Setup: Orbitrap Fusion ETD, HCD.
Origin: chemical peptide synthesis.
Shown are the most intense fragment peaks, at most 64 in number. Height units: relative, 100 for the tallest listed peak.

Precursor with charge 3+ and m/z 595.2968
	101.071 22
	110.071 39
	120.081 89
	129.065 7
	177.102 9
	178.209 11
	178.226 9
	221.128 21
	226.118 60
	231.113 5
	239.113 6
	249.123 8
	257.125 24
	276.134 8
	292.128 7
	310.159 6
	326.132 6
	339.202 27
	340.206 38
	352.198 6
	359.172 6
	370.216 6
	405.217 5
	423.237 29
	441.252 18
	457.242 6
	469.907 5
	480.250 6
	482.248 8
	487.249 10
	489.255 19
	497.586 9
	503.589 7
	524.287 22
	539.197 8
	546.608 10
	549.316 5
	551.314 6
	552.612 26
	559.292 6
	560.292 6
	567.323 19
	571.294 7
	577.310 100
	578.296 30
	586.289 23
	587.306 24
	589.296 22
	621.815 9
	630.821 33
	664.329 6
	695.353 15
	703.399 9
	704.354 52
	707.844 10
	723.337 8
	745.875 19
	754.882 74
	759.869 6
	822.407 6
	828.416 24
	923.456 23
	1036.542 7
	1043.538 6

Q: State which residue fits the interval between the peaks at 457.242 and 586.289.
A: The match is glutamate (E): gap 129.047, residue mass 129.043.

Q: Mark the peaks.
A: 101.071 = immonium Q; 110.071 = immonium H; 120.081 = immonium F; 129.065 = y2++; 221.128 = a2; 231.113 = b2-H2O; 239.113 = y2-H2O; 249.123 = b2; 257.125 = y2; 276.134 = int(QF); 352.198 = y3-H2O; 359.172 = b3-H2O; 370.216 = y3; 457.242 = y4; 469.907 = y12+++; 578.296 = y10-H2O++; 586.289 = y5; 587.306 = y10++; 589.296 = p-H2O+++; 621.815 = y11-H2O++; 630.821 = y11++; 664.329 = b11++; 695.353 = y12-H2O++; 704.354 = y12++; 707.844 = b12++; 723.337 = y6; 759.869 = y13-NH3++; 822.407 = y7; 923.456 = y8; 1036.542 = y9; 1043.538 = b9-H2O

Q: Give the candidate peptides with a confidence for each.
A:
  FTQFSHLTVHESIHT - confident